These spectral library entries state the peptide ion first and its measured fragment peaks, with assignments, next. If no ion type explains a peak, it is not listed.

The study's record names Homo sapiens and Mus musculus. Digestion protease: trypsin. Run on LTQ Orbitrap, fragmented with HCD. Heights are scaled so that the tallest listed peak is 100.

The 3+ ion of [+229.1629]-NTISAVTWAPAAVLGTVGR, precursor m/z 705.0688
141.102	10 int(AP-CO)
159.092	86 imm W
169.097	19 int(AP)
175.119	9 y1
183.113	4 int(IS-H2O)
201.123	4 int(IS)
215.114	3 y2-NH3
230.170	12 intact tag
232.140	4 y2
240.134	34 int(APA)
260.139	5 int(TW-CO)
288.134	5 int(TW)
314.186	7 y3-NH3
331.209	3 y3
339.203	15 int(PAAV)
344.213	6 b1
417.266	3 a2
432.256	4 y4
445.261	17 b2
452.287	4 int(PAAVL)
489.278	24 y5
530.350	4 a3
558.345	22 b3
602.362	23 y6
627.366	15 b4-H2O
645.377	31 b4
688.421	10 a5
698.403	11 b5-H2O
701.429	14 y7
716.414	63 b5
772.466	20 y8
787.487	5 a6
815.482	40 b6
843.503	15 y9
898.519	41 b7-H2O
916.530	36 b7
922.546	4 y10-H2O
940.556	100 y10
1011.593	14 y11
1173.645	4 b9
1197.672	5 y12
1198.675	7 y12 13C
Confidence: 0.99

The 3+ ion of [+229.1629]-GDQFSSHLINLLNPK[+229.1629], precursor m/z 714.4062
110.071	80 imm H
120.081	11 imm F
200.139	4 int(IN-CO)
223.155	5 int(HL-CO)
228.134	11 int(IN)
230.169	49 intact tag
251.149	4 int(HL)
341.217	8 int(LIN)
376.275	42 y1
402.218	13 b2
473.328	100 y2
485.731	26 b7-H2O++
494.737	47 b7++
530.276	21 b3
551.278	22 b8++
570.343	4 y3-NH3
587.370	22 y3
607.820	7 b9++
649.349	7 a4
664.841	11 b10++
677.343	16 b4
700.453	13 y4
721.385	4 b11++
736.380	6 a5
746.365	9 b5-H2O
764.375	29 b5
813.537	4 y5
823.411	19 a6
833.397	38 b6-H2O
851.407	69 b6
927.578	8 y6
960.470	4 a7
988.466	9 b7
Confidence: 0.99

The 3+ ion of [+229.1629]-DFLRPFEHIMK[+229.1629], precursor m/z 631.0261
110.071	43 imm H
120.081	12 imm F
217.133	12 int(PF-CO)
223.155	12 int(HI-CO)
230.170	84 intact tag
245.128	8 int(PF)
251.150	8 int(HI)
267.108	8 int(EH)
345.197	31 b1
374.171	8 int(PFE)
376.276	60 y1
379.233	11 y4++
381.229	13 b4++
421.242	7 b5-NH3++
464.271	10 a2
492.266	28 b2
507.316	100 y2
511.230	10 int(PFEH)
565.815	12 y7++
567.810	28 b7++
605.350	20 b3
620.400	56 y3
625.352	18 precursor-NH3+++
627.826	16 b8-NH3++
636.340	51 b8++
692.882	19 b9++
744.424	53 b4-NH3
757.459	31 y4
758.403	14 b10++
773.942	36 y10++
886.503	9 y5
988.546	12 b6-NH3
1117.587	29 b7-NH3
1130.623	26 y7
1134.614	15 b7
1243.679	8 a8
1271.672	11 b8
Confidence: 0.99

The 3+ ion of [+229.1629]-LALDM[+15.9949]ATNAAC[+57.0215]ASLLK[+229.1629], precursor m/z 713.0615
133.042	12 imm C(cam)
186.087	8 int(NA)
204.080	7 int(AC[+57.0215]-CO)
216.097	9 int(TN)
230.169	100 intact tag
232.074	7 int(AC[+57.0215])
263.069	6 int(DM[+15.9949])
287.134	6 int(ATN)
315.259	15 a1
343.254	26 b1
376.275	100 y1
414.291	25 b2
489.359	71 y2
527.375	22 b3
602.443	21 y3
642.401	71 b4
689.474	41 y4
725.438	14 b5-CH4SO
760.511	20 y5
789.436	25 b5
796.476	10 b6-CH4SO
860.473	20 b6
897.523	7 b7-CH4SO
920.542	15 y6
961.520	7 b7
991.578	6 y7
1011.565	7 b8-CH4SO
1075.565	7 b8
1082.602	7 b9-CH4SO
1146.599	7 b9
Confidence: 0.99

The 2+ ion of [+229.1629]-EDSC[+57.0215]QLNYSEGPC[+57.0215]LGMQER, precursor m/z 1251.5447
158.092	11 y1-NH3
175.118	34 y1
230.169	100 intact tag
315.111	11 int(GPC[+57.0215])
331.218	17 a1
359.213	30 b1
428.194	7 int(GPC[+57.0215]L)
474.240	62 b2
561.272	15 b3
620.280	22 y5
693.307	27 a4
721.301	28 b4
733.363	7 y6
821.366	31 a5
849.360	59 b5
934.447	15 a6
962.445	22 b6
990.445	15 y8
1030.441	7 y9-NH3
1047.468	51 y9
1076.486	34 b7
1211.555	7 a8
1239.551	11 b8
1263.538	13 y11
1426.603	9 y12
1523.620	8 y13-NH3
1540.646	13 y13
1653.730	12 y14
Confidence: 0.99

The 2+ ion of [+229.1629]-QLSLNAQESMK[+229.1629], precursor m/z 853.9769
186.087	2 int(NA)
200.102	3 int(AQ)
201.123	3 int(LS)
230.170	100 intact tag
258.108	2 int(QE)
314.145	3 int(NAQ)
315.166	2 int(SLN)
330.233	33 a1
358.228	72 b1
376.275	30 y1
386.203	3 int(SLNA)
443.318	10 a2
471.312	34 b2
507.316	12 y2
530.349	8 a3
540.334	9 b3-H2O
558.344	46 b3
594.347	26 y3
643.433	8 a4
653.417	5 b4-H2O
671.428	15 b4
705.379	5 y4-H2O
723.390	14 y4
757.475	5 a5
768.444	3 b5-NH3
785.470	32 b5
828.513	4 a6
833.437	2 y5-H2O
834.420	5 y5-NH3
845.464	4 precursor-NH3++
851.447	9 y5
856.507	14 b6
922.484	11 y6
956.571	3 a7
967.539	3 b7-NH3
984.565	9 b7
1019.502	3 y7-NH3
1036.527	11 y7
1096.581	3 b8-NH3
1113.608	7 b8
1149.611	7 y8
1200.640	5 b9
1236.643	9 y9
1349.721	6 y10
Confidence: 0.99